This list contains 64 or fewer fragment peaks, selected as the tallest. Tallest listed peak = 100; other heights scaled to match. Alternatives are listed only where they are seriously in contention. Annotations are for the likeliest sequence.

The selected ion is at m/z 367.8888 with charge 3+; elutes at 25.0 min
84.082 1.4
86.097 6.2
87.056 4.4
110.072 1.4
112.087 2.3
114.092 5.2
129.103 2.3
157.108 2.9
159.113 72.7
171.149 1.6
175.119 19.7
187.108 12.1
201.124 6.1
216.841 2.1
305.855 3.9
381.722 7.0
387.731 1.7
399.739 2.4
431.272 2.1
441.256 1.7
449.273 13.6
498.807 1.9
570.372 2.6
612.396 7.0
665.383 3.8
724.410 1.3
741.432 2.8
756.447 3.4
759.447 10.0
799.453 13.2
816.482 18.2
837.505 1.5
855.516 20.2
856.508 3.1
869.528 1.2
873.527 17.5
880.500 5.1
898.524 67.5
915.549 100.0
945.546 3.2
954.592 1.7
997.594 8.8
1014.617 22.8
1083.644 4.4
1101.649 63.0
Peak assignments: 175.119: y1 +R, 816.482: y6, 915.549: y7 +V, 305.855: y7 3+, 1014.617: y8 +V, 187.108: b2 +SV, 157.108: y1-H2O, 799.453: y6-NH3, 399.739: y6-H2O 2+, 898.524: y7-NH3, 449.273: y7-H2O 2+, 997.594: y8-NH3, 498.807: y8-H2O 2+, 159.113: a2, 1101.649: precursor, 201.124: internal SL, 86.097: imm L/I, 112.087: imm R-NH3
Peptide call: SVVSLRRER
How sure: 0.95
Calculated mass: 1100.6414 Da | Mass error: +2.8 ppm | Intensity explained: 79% | Backbone bonds with an ion: 4 of 8 | From protein: Segment polarity protein dishevelled homolog DVL-2 (DVL2, O14641) | Position in protein: 155-163 | Order not shown by the fragments: S4-E8

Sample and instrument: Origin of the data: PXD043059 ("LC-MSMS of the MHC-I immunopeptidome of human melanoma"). Species sampled: Homo sapiens. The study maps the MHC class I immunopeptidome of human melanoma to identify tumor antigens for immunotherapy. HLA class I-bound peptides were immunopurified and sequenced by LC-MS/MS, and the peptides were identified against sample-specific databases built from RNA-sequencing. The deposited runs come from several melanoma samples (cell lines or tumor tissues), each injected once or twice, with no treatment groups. Sample conditions: extract: MHC class I immunoprecipitated peptides. Enzyme: none (no digestion step). Instrument for these spectra: orbitrap.